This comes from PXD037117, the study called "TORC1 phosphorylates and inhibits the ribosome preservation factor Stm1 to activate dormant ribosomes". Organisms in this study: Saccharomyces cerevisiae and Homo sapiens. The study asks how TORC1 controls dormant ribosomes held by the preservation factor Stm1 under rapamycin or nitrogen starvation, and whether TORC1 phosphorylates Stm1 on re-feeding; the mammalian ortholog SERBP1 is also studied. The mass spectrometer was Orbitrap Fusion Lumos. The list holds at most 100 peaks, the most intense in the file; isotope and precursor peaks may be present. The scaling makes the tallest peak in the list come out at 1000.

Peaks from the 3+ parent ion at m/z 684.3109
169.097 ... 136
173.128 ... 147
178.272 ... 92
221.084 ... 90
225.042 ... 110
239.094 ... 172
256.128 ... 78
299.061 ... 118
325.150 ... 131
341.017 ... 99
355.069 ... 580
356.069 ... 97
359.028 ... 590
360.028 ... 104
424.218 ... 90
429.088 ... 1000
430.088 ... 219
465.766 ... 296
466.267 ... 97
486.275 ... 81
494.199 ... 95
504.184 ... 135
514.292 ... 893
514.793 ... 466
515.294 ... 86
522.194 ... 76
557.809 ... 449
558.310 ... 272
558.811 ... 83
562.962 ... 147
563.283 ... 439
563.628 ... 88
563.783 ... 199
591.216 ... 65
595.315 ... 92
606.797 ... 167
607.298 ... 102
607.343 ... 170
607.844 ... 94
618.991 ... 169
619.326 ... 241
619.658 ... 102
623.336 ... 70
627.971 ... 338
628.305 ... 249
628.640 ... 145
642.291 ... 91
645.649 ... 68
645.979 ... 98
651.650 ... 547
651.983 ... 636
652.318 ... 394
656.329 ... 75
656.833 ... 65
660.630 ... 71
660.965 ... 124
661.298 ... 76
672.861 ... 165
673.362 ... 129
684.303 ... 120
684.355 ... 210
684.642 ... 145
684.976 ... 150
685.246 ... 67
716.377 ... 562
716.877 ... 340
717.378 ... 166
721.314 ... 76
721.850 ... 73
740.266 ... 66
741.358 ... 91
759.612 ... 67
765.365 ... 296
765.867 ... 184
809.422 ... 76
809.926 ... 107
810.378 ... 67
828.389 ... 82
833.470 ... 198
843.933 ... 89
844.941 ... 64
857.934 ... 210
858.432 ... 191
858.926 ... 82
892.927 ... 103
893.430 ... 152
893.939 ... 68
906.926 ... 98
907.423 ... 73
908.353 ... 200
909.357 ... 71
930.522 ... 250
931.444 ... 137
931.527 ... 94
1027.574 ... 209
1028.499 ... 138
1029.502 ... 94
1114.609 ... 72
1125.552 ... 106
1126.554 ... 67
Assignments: 721.314 [y5], 931.444 [y7], 1028.499 [y8], 1125.552 [y9], 563.283 [y9^2], 606.797 [y10^2], 656.329 [y11^2], 721.850 [y12^2], 765.365 [y13^2], 660.630 [y17^3], 169.097 [b2], 522.194 [b5], 740.266 [b7], 486.275 [y4-H3PO4], 623.336 [y5-H3PO4], 833.470 [y7-H3PO4], 930.522 [y8-H3PO4], 465.766 [y8-H3PO4^2], 1027.574 [y9-H3PO4], 514.292 [y9-H3PO4^2], 1114.609 [y10-H3PO4], 557.809 [y10-H3PO4^2], 607.343 [y11-H3PO4^2], 672.861 [y12-H3PO4^2], 716.377 [y13-H3PO4^2], 809.422 [y15-H3PO4^2], 892.927 [y16-H3PO4^2], 325.150 [b4-H3PO4], 424.218 [b5-H3PO4], 504.184 [b5-H2O], 591.216 [b6-H2O], 642.291 [b7-H3PO4], 741.358 [b8-H3PO4], 828.389 [b9-H3PO4], 908.353 [b9-H2O], 494.199 [a5], 651.650 [precursor-H3PO4^3], 684.303 [precursor^3], 466.267 [y8-H3PO4^2+i], 514.793 [y9-H3PO4^2+i], 515.294 [y9-H3PO4^2+2i], 558.310 [y10-H3PO4^2+i], 558.811 [y10-H3PO4^2+2i], 563.783 [y9^2+i], 607.298 [y10^2+i], 607.844 [y11-H3PO4^2+i], 651.983 [precursor-H3PO4^3+i], 652.318 [precursor-H3PO4^3+2i], 656.833 [y11^2+i], 660.965 [y17^3+i], 661.298 [y17^3+2i], 673.362 [y12-H3PO4^2+i], 684.642 [precursor^3+i], 684.976 [precursor^3+2i], 716.877 [y13-H3PO4^2+i], 717.378 [y13-H3PO4^2+2i], 765.867 [y13^2+i], 809.926 [y15-H3PO4^2+i], 893.430 [y16-H3PO4^2+i], 893.939 [y16-H3PO4^2+2i], 909.357 [b9-H2O+i], 931.527 [y8-H3PO4+i], 1029.502 [y8+i], 1126.554 [y9+i]
Proposed peptide: APS[+79.9663]SVSMVSPPPLHKNS[+79.9663]R 0.85 / APSS[+79.9663]VSMVSPPPLHKNS[+79.9663]R 0.10
Positional isomers that this scan does not fully resolve.
Precursor error: +0.0 ppm | Explained intensity: 64% | Cleavages seen: 10 of 17 | Neutral mass: 2049.911 Da | Residues whose order the peaks leave open: S3-V5, P12-L13, H14-R18